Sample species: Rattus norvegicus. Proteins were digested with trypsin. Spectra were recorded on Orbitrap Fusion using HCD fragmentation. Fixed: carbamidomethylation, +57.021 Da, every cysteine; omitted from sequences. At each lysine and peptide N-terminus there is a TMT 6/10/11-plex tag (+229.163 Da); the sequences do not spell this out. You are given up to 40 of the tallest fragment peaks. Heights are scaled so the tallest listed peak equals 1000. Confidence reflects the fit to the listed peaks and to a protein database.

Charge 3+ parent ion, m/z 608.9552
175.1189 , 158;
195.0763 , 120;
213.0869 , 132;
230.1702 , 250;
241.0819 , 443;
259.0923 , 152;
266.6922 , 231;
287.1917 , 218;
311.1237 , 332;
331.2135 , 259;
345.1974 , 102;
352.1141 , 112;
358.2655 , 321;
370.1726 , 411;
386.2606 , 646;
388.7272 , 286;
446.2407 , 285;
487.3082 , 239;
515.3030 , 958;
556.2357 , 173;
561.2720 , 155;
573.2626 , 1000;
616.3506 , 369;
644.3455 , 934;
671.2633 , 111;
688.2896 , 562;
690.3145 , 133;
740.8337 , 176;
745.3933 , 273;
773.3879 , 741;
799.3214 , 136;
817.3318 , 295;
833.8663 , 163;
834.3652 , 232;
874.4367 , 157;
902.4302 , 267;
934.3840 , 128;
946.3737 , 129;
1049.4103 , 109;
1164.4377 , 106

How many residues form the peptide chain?
11 residues long.

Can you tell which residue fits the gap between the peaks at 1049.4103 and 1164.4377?
It works out to 115.0274, which fits aspartate (D) (residue mass 115.0269).

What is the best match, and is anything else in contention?
DSEEEDDDEKR
Conf.: 0.99

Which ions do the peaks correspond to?
175.12 is y1, 230.17 is tag ion, 266.69 is y2^2, 331.21 is y3^2, 345.20 is b1, 388.73 is y4^2, 446.24 is y5^2, 561.27 is b3, 690.31 is b4, 740.83 is y10^2, 934.38 is b6, 1049.41 is b7, 1164.44 is b8